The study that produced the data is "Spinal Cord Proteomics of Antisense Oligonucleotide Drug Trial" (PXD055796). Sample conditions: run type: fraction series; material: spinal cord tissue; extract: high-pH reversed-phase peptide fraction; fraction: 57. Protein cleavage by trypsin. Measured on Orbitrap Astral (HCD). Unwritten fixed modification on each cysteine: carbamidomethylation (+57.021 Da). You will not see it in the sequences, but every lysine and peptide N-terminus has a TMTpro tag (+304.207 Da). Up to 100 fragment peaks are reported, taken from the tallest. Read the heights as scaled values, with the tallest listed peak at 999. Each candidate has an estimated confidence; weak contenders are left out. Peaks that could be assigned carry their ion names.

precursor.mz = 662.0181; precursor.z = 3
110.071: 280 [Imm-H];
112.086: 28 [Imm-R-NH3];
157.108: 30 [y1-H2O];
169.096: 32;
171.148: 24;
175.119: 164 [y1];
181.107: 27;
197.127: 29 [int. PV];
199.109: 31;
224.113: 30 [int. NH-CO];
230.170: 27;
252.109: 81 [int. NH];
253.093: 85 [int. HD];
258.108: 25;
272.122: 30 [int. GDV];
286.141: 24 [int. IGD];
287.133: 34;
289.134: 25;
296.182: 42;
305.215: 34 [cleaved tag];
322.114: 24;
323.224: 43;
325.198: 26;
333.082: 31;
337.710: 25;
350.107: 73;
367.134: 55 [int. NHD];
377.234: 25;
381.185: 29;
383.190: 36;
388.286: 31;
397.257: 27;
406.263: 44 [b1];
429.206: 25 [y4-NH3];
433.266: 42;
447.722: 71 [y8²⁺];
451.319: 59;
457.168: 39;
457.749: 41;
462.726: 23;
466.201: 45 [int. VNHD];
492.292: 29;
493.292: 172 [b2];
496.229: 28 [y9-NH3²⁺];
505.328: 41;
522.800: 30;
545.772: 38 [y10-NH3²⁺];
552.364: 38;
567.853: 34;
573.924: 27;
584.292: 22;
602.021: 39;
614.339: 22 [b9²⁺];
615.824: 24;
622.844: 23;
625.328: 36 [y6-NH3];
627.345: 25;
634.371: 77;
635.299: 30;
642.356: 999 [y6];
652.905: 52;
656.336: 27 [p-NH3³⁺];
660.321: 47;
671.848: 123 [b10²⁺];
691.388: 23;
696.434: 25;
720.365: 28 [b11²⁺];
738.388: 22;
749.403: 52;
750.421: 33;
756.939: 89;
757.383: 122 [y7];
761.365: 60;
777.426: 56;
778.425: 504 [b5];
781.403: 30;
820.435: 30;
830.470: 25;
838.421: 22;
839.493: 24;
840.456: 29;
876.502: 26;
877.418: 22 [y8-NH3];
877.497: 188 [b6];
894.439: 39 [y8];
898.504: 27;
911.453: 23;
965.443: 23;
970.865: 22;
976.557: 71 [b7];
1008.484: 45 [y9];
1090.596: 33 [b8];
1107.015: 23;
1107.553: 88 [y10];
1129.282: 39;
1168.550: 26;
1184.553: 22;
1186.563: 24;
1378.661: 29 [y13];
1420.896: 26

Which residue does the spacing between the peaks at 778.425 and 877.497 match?
The distance between the peaks is 99.072, which fits the residue mass of valine (V), 99.068.

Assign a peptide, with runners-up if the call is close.
#1 TSIGDVVNHDPVVGDR (confidence 99%)

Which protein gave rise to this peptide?
Glycogen phosphorylase, brain form (PYGB, P11216), residues 625 to 640.

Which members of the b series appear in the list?
b1, b2, b5, b6, b7, b8, b9, b10 and b11.

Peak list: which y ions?
y1, y6, y7, y8, y9, y10 and y13.

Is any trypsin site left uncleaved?
Missed cleavages: none.